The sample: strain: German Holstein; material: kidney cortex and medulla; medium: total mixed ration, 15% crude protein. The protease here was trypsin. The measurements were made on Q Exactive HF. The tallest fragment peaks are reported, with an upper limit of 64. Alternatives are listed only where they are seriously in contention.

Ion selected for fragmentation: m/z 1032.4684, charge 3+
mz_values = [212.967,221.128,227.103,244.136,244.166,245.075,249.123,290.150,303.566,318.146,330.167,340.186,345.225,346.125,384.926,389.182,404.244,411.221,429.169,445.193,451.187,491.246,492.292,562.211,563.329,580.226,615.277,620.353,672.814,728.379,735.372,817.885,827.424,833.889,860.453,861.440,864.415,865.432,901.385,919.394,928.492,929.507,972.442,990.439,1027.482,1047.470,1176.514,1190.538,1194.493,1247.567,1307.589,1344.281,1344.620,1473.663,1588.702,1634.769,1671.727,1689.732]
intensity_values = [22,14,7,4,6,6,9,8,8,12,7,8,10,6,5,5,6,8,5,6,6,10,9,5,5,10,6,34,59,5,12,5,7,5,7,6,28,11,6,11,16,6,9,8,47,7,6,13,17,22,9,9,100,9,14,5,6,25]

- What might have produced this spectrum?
  - TFSDEPLEAGM[Oxidation]IVTDEPGYYEDGAFGIR [0.99]

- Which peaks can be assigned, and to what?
  a2 221.128
internal-EP 227.103
internal-DE 245.075
b2 249.123
b3-18 318.146
internal-EPL 340.186
y3 345.225
internal-TDE 346.125
internal-AGM[Oxidation]I 389.182
internal-PLEA 411.221
internal-VTDE 445.193
b4 451.187
y4 492.292
b5-18 562.211
y5 563.329
b5 580.226
y11-18(2+) 615.277
y6 620.353
y12(2+) 672.814
y7 735.372
y8 864.415
b8-18 901.385
b8 919.394
b9-18 972.442
b9 990.439
y9 1027.482
b10 1047.470
y10 1190.538
b11 1194.493
y11 1247.567
b12 1307.589
y12 1344.620
y13 1473.663
y14 1588.702
y15-18 1671.727
y15 1689.732

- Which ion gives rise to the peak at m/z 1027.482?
  m/z 1027.482 is labelled y9, which refers to the last 9 residues (YEDGAFGIR), charge 1+.

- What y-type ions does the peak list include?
  y3, y4, y5, y6, y7, y8, y9, y10, y11, y12, y13, y14 and y15.

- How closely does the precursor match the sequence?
  Calc. m/z 1032.4657, error +2.6 ppm.